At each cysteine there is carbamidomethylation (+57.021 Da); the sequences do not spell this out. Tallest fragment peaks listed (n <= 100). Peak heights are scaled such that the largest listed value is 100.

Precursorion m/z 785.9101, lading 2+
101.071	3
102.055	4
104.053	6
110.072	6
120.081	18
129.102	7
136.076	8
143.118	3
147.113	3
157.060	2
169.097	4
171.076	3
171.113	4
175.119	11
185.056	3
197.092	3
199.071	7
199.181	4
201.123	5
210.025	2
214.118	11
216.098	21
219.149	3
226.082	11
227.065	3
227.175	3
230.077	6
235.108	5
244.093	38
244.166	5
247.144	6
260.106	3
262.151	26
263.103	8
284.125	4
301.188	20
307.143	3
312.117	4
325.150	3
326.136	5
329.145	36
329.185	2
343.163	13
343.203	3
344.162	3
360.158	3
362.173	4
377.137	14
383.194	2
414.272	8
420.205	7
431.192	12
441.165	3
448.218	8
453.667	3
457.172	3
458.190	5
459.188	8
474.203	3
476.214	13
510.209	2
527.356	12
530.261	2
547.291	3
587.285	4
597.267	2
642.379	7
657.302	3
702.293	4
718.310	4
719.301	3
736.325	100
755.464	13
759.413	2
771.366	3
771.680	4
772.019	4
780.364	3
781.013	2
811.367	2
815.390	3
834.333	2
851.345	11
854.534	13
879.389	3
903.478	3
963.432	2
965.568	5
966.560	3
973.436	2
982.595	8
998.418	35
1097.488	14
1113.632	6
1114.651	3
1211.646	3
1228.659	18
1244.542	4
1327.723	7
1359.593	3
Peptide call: NEVDMQVLDLLGPK
Est. probability: 99%
Mods: none | Molecular formula: C68H115N17O23S | Monoisotopic mass: 1569.8072 Da | Mass error: -1.0 ppm | Bond coverage: 12 of 13 | Observed mass: 1569.806 Da | Residues the ladder does not order: N1-E2
Matched peaks:
147.113 → y(1)
244.166 → y(2)
301.188 → y(3)
414.272 → y(4)
527.356 → y(5)
642.379 → y(6)
755.464 → y(7)
854.534 → y(8)
982.595 → y(9)
1113.632 → y(10)
1228.659 → y(11)
1327.723 → y(12)
244.093 → b(2)
343.163 → b(3)
458.190 → b(4)
129.102 → y(1)-H2O
965.568 → y(9)-NH3
1211.646 → y(11)-NH3
226.082 → b(2)-H2O
227.065 → b(2)-NH3
325.150 → b(3)-H2O
326.136 → b(3)-NH3
441.165 → b(4)-NH3
216.098 → a(2)
474.203 → int VDMQ
101.071 → imm(Q)
102.055 → imm(E)
104.053 → imm(M)

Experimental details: This one is from Dreissena rostriformis bugensis. Digested with trypsin. MS used: Q Exactive HF-X.